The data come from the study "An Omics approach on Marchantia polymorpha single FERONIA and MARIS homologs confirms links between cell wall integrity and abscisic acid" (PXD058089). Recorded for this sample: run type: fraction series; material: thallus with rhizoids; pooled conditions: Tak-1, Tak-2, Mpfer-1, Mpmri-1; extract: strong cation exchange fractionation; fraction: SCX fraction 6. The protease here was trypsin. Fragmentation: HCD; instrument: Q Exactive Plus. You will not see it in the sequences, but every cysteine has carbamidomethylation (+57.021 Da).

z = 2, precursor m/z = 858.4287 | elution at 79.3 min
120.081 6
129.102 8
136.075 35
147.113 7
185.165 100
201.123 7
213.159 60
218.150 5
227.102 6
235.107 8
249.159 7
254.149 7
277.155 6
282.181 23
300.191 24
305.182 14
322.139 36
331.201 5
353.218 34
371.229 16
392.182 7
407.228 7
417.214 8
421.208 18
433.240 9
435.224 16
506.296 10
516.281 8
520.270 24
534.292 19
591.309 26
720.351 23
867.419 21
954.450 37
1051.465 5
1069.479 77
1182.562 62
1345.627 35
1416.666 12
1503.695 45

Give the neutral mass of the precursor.
First m/z − 1.00728, then × 2: 1714.843 Da.

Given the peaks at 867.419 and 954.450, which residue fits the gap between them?
The separation is 87.031, consistent with serine (S) at residue mass 87.032.

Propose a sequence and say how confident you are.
{"VISAYLDSFEASQSAK": "99%"}

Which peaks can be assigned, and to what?
- 120.08: F immonium
- 129.10: y1-H2O
- 136.08: Y immonium
- 147.11: y1
- 185.17: a2
- 201.12: y2-NH3
- 213.16: b2
- 218.15: y2
- 235.11: int(AY)
- 249.16: int(YL-CO)
- 277.16: int(YL)
- 282.18: b3-H2O
- 300.19: b3
- 305.18: y3
- 322.14: int(SAY)
- 353.22: b4-H2O
- 371.23: b4
- 392.18: int(YLD)
- 433.24: y4
- 435.22: int(ISAY)
- 506.30: a5
- 516.28: b5-H2O
- 520.27: y5
- 534.29: b5
- 591.31: y6
- 720.35: y7
- 867.42: y8
- 954.45: y9
- 1051.47: y10-H2O
- 1069.48: y10
- 1182.56: y11
- 1345.63: y12
- 1416.67: y13
- 1503.70: y14

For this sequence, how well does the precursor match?
By calculation the m/z is 858.4280, which means an error of +0.9 ppm.

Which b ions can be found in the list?
b2, b3, b4 and b5.

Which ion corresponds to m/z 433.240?
What appears at m/z 433.240 is y4, namely the last 4 residues (QSAK), charge 1+.

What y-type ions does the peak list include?
y1, y2, y3, y4, y5, y6, y7, y8, y9, y10, y11, y12, y13 and y14.